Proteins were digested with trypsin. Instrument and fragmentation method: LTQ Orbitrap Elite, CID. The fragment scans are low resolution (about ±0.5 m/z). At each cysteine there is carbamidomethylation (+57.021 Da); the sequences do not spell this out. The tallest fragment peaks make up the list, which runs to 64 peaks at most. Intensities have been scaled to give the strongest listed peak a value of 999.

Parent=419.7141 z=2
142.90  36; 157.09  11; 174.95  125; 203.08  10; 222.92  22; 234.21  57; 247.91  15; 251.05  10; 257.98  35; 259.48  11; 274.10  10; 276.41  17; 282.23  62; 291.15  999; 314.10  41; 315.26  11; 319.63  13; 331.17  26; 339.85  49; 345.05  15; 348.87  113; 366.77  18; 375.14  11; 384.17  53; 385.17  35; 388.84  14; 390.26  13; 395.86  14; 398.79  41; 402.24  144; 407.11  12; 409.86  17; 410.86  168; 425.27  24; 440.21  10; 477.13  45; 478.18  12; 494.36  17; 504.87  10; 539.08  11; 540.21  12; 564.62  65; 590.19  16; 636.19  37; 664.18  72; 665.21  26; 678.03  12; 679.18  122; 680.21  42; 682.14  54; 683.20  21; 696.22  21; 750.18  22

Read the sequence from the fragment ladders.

The neutral mass calculated from the precursor m/z 419.7141 and charge 2+ is 837.414 Da.

The y series goes from the C-terminus, and its starting value is water plus a proton (19.018):
y1 174.95: +155.93 = R
y2 331.17: +156.22 = R
y? 696.22: +365.05 = a gap, not read here
Remaining mass between the last y ion and MH+: 142.20 = a gap consistent with A + A

b series read N-terminus first; origin at a proton (1.007):
b2 142.90: +141.89 = a gap consistent with A + A
b3 257.98: +115.08 = D
b? 664.18: +406.20 = a gap, not read here
From the final b ion to the whole peptide (MH+ minus water): 156.23 = R

b 257.98 plus y 331.17 differs from the neutral mass plus two protons by 250.28 = perhaps H + L/I, or S + Y (order unknown)

The steps fix (141.89 Da)D(250.28 Da)RR, where a mass stands for residues that they leave open.

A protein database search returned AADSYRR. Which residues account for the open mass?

AA accounts for the 141.89 gap (calc. 142.074).
SY accounts for the 250.28 gap (calc. 250.095).
Its calculated mass is 837.409 Da, and the precursor gives 837.414.

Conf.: 0.99
Fragment matches:
174.95,y1
331.17,y2
291.15,y4 2+
696.22,y5
348.87,y5 2+
384.17,y6 2+
142.90,b2
257.98,b3
664.18,b6
314.10,y2-NH3
477.13,y3-NH3
679.18,y5-NH3
750.18,y6-NH3
636.19,a6
410.86,prec-H2O 2+
478.18,y3-NH3 13C
665.21,b6 13C
680.21,y5-NH3 13C